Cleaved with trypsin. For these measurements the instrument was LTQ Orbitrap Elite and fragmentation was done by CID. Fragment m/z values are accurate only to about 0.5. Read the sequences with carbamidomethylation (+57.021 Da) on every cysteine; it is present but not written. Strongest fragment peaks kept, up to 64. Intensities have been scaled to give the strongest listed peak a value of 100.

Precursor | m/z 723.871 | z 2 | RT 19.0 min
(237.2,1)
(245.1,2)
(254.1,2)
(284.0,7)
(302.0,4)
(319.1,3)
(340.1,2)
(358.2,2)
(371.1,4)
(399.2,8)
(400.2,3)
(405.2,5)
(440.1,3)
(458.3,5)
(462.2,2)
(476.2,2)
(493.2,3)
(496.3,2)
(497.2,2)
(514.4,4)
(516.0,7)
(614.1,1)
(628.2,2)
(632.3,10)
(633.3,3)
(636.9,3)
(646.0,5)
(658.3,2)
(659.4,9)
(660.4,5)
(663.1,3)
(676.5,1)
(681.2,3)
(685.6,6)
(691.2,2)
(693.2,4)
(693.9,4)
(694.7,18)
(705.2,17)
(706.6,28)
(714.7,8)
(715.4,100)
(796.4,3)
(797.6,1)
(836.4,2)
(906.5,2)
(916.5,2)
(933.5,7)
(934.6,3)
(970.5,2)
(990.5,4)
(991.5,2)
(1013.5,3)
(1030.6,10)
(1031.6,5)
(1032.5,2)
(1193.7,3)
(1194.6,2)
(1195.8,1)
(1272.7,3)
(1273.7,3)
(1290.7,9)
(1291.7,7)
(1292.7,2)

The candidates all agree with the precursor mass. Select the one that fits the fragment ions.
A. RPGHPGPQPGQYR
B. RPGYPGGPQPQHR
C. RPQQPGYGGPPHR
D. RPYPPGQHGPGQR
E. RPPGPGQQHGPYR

Select D (RPYPPGQHGPGQR).

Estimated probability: 99%
Fragment matches: b2-NH3 237.2, b3-H2O 399.2, y10++ 516.0, y12++ 646.0, p-H2O++ 714.7, b7 796.4, b7 isotope 797.6, b9 990.5, b9 isotope 991.5, y10-NH3 1013.5, y10 1030.6, y10 isotope 1031.6, y11 1193.7, y11 isotope 1194.6, b12 1272.7, y12-NH3 1273.7, y12 1290.7, y12 isotope 1291.7